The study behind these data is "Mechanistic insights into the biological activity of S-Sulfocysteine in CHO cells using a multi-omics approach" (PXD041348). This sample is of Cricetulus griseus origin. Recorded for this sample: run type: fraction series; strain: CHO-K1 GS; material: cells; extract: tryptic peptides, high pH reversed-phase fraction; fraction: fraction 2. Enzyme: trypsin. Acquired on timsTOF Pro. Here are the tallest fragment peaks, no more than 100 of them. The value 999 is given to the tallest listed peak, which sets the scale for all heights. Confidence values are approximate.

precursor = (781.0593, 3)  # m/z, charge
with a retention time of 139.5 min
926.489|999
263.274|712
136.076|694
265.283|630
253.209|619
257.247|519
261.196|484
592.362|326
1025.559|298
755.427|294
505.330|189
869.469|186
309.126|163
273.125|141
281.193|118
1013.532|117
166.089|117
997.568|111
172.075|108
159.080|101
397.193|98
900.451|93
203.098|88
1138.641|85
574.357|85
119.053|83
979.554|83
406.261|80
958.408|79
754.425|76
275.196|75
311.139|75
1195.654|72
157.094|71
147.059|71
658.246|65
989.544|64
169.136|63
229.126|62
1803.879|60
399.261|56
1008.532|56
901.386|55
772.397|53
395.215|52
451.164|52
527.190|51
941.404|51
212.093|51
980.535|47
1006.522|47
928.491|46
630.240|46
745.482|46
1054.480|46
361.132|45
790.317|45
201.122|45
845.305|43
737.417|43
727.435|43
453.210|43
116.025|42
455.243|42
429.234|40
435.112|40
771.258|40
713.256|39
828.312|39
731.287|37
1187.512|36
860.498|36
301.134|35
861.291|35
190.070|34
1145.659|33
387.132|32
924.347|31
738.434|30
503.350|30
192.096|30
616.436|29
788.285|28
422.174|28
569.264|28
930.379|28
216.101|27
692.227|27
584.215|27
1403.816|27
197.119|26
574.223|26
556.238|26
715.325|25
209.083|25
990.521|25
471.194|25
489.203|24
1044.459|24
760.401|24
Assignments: 136.076: immonium Y, 387.132: int PEC(cam), 406.261: b1, 505.330: b2, 574.357: b3-H2O, 592.362: b3, 727.435: a4, 737.417: b4-H2O, 755.427: b4, 869.469: b5, 926.489: b6, 997.568: a7, 1008.532: b7-NH3, 1025.559: b7, 1138.641: b8, 1195.654: b9
Possible sequences:
1. (tmtpro)-TVSYNGVLGPEC(cam)GTENLNL	confident
Mods: a TMTpro tag on the N-terminus and carbamidomethylation on C12
Calculated mass: 2340.1592 Da
Matched intensity: 34%
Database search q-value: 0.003
Protein: Protein-glutamine gamma-glutamyltransferase 2 (Tgm2, G3GXZ0)
Residues: 513-531
Neutral mass: 2340.156 Da
Termini: one end was not made by the enzyme